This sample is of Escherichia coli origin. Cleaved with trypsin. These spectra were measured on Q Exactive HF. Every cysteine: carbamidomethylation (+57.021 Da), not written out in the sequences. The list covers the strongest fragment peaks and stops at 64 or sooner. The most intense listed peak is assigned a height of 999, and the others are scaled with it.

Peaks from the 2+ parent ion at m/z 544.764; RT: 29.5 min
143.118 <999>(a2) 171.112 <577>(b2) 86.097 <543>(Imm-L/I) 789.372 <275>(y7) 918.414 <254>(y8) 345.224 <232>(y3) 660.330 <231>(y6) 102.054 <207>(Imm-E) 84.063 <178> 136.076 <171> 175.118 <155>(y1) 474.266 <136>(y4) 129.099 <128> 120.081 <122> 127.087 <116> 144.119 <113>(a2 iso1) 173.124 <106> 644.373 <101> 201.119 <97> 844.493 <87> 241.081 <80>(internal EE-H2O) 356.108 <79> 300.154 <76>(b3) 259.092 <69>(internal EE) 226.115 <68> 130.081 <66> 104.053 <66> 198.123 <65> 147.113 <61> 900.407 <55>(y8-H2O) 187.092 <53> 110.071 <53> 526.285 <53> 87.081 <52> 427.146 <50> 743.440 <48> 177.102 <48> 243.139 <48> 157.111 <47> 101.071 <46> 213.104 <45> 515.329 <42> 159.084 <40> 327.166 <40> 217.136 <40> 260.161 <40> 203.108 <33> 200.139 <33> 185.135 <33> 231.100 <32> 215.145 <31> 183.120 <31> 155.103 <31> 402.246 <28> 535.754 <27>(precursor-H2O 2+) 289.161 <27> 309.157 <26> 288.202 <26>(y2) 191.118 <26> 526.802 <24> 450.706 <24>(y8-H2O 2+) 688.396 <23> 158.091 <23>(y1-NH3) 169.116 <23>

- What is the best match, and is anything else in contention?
  GLEEDAEGLR
Probability correct: 99%